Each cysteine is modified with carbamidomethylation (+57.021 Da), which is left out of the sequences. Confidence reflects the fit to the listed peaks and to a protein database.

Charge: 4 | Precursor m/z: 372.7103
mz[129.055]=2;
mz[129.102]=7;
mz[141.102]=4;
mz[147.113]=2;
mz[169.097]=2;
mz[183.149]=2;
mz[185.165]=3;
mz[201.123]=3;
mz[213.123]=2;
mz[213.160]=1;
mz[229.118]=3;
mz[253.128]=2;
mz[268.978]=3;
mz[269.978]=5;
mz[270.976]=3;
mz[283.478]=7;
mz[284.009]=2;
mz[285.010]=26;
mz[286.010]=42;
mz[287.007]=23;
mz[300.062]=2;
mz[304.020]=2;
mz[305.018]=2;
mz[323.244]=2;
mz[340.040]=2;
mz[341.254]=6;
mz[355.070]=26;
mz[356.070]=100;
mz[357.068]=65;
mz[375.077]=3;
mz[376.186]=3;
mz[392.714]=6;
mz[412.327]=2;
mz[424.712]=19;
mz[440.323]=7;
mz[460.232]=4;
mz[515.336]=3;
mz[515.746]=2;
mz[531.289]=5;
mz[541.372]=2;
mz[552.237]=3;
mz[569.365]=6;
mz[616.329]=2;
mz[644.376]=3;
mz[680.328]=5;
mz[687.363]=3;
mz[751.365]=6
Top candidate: KIVVEAPAKEM[+15.9949]EK
Match confidence: very strong, 99%
Mods: oxidation on M11
Calculated mass: 1486.8065 Da
Precursor error: +3.7 ppm
Bond coverage: 8 of 12
Observed mass: 1486.812 Da
Assignments: y(1)-H2O = 129.102 | y(1) = 147.113 | y(7)³⁺ = 283.478 | b(3)-H2O = 323.244 | b(3) = 341.254 | y(6)²⁺ = 376.186 | y(7)-CH4SO²⁺ = 392.714 | a(4) = 412.327 | y(7)²⁺ = 424.712 | b(4) = 440.323 | y(8)²⁺ = 460.232 | y(9)-H2O²⁺ = 515.746 | a(5) = 541.372 | y(4) = 552.237 | b(5) = 569.365 | y(5)-CH4SO = 616.329 | y(5) = 680.328 | y(6)-CH4SO = 687.363 | y(6) = 751.365

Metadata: Organism: Homo sapiens. Enzyme used for proteolysis: trypsin. Fragmentation was done with HCD.